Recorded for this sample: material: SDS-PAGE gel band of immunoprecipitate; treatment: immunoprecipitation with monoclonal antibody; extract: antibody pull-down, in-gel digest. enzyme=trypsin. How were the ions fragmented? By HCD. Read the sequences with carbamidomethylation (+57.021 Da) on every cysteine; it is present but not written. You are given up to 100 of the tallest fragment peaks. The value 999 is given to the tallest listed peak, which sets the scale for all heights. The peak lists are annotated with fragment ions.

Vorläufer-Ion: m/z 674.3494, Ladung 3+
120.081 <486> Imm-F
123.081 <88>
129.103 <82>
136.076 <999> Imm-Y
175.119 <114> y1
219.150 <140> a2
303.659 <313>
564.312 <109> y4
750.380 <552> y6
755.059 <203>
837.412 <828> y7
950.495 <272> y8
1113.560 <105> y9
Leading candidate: FVGGLLSAYYLSGEEIFR, probability 0.90
Modifications: none
Chemical formula: C96H141N21O27
Backbone bonds with an ion: 6 of 17
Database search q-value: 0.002
Protein: Mannosyl-oligosaccharide 1,2-alpha-mannosidase IA (MAN1A1, P33908)
Protein positions: 285-302
Precursor neutral mass: 2020.026 Da
Stretches of unproven order: F1-Y9, G13-E14, E15-F17